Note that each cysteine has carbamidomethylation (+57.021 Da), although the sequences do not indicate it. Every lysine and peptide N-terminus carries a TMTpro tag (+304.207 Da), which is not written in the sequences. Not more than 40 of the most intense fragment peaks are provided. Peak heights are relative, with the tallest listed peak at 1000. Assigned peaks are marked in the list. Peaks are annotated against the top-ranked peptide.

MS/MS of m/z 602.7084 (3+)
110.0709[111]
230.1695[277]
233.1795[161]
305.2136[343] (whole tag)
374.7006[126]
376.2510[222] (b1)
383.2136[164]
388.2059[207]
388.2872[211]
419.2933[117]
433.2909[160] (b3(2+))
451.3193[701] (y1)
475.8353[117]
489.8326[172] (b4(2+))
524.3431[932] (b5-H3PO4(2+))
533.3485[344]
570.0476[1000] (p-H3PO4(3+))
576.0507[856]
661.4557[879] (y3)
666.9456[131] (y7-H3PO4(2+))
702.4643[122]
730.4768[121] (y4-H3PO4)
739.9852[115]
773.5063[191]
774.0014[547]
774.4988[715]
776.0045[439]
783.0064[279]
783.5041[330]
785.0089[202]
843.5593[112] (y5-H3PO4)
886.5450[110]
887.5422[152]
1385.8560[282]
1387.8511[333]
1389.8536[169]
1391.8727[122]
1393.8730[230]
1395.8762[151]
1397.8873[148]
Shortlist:
  AGKLS(ph)PLK - confident, 99%
Chemical formula: C61[13C]21H144N13[15N]6O22P | Matched intensity: 39% | Bonds covered: 5 of 7 | Stretches of unproven order: G2-K3, P6-L7

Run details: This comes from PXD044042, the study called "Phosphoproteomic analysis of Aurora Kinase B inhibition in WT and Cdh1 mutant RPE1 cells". Species of origin: Homo sapiens. Sample details: strain: RPE1; material: cells; tmt mix: wild type and Cdh1 mutant, barasertib and untreated. Enzyme: trypsin. Mass spectrometer: Orbitrap Eclipse. Fragmentation method: HCD.